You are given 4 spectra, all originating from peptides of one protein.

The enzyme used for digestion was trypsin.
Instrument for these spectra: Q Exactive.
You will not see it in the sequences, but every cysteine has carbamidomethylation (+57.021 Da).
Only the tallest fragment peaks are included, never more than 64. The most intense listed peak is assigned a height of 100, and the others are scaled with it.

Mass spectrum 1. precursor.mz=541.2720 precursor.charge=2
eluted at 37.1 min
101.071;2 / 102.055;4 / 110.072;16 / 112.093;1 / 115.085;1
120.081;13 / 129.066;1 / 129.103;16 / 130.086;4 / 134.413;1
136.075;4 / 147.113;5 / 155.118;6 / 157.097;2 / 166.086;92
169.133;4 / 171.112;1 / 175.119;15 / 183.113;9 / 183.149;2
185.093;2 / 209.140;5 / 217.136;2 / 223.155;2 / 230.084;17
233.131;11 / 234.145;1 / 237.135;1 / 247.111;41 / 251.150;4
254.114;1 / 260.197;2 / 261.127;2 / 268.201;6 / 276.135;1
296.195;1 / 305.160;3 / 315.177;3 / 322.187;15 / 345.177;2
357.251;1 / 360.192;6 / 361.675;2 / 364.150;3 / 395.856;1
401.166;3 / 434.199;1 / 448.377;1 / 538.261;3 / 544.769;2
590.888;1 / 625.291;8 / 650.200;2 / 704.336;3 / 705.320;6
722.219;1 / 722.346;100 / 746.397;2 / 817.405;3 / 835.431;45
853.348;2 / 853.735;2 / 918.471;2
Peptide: VM(+15.99)LPSSEFR
Confidence: secure
Peaks accounted for:
y1: 175.119
y2: 322.187
y4: 538.261
y5: 625.291
y6: 722.346
y6++: 361.675
y7: 835.431
b2: 247.111
b3: 360.192
y2-NH3: 305.160
y3-NH3: 434.199
y6-H2O: 704.336
y6-NH3: 705.320
y8-CH4SO: 918.471
b2-CH4SO: 183.113
b3-CH4SO: 296.195
int(PS-CO): 157.097
int(PS): 185.093
int(M(+15.99)L-CO): 233.131
int(M(+15.99)L): 261.127
int(SEF): 364.150
int(PSSE): 401.166
immonium E: 102.055
immonium F: 120.081

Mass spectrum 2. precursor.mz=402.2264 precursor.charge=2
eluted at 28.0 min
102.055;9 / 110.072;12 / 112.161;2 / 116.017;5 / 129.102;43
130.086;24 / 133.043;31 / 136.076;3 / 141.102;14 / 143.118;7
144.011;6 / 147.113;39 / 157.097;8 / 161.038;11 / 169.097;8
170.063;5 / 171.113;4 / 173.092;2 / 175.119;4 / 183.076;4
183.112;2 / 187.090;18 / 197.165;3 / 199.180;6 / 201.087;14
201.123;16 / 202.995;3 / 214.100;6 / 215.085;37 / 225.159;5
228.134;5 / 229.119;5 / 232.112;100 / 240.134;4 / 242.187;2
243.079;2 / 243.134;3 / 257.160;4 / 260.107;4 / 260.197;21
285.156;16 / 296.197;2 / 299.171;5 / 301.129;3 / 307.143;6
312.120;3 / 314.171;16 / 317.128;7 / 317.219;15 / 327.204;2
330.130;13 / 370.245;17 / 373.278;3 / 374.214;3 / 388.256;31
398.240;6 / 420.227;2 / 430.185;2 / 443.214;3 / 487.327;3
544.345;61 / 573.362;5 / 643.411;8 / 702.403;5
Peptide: CVGVAGLK
Confidence: secure
Peaks accounted for:
y1: 147.113
y2: 260.197
y3: 317.219
y4: 388.256
y5: 487.327
y6: 544.345
y7: 643.411
b2: 260.107
b3: 317.128
y1-H2O: 129.102
y1-NH3: 130.086
y2-H2O: 242.187
y4-H2O: 370.245
a1: 133.043
a2: 232.112
int(VA-CO): 143.118
int(VG): 157.097
int(VA): 171.113
int(GVA): 228.134
int(GVAG): 285.156
int(VGVA): 327.204

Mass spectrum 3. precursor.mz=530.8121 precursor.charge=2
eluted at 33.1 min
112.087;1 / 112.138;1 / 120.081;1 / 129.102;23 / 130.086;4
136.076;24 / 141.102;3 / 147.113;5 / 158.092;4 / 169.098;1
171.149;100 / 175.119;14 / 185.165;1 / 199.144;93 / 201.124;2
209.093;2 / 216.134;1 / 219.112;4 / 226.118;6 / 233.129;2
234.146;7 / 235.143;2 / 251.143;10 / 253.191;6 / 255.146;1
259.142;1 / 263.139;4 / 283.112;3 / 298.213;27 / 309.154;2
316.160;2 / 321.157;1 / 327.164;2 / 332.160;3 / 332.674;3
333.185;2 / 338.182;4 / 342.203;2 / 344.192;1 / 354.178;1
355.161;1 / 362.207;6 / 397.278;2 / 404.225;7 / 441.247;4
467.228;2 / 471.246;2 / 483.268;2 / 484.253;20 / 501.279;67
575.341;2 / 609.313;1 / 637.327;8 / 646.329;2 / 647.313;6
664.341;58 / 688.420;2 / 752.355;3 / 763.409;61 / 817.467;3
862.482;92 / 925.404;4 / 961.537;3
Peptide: VVVVYPAGTR
Confidence: secure
Peaks accounted for:
y1: 175.119
y3: 333.185
y4: 404.225
y5: 501.279
y5++: 251.143
y6: 664.341
y6++: 332.674
y7: 763.409
y8: 862.482
b2: 199.144
b3: 298.213
b4: 397.278
y1-NH3: 158.092
y2-NH3: 259.142
y3-NH3: 316.160
y5-H2O: 483.268
y5-NH3: 484.253
y6-H2O: 646.329
y6-NH3: 647.313
a2: 171.149
int(PA-CO): 141.102
int(PA): 169.098
int(PAG): 226.118
int(VY-CO): 235.143
int(VY): 263.139
int(PAGT): 327.164
int(YPA): 332.160
int(VVY): 362.207
immonium R-NH3: 112.087
immonium Y: 136.076

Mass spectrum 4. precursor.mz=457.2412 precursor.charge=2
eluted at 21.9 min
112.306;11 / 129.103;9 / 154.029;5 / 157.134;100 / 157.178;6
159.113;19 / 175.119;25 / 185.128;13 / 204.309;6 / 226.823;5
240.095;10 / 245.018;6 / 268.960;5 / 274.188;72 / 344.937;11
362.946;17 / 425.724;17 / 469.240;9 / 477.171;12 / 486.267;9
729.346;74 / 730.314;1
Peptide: AIENPDVR
Confidence: secure
Peaks accounted for:
y1: 175.119
y2: 274.188
y4: 486.267
y6: 729.346
b2: 185.128
y4-NH3: 469.240
a2: 157.134

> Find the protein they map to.
Putative phosphate acyltransferase (plsC, S6A200, Treponema pedis).

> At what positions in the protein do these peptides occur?
VMLPSSEFR (54-62), CVGVAGLK (113-120), AIENPDVR (148-155), VVVVYPAGTR (182-191).

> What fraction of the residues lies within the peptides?
35 out of 301 residues (12%).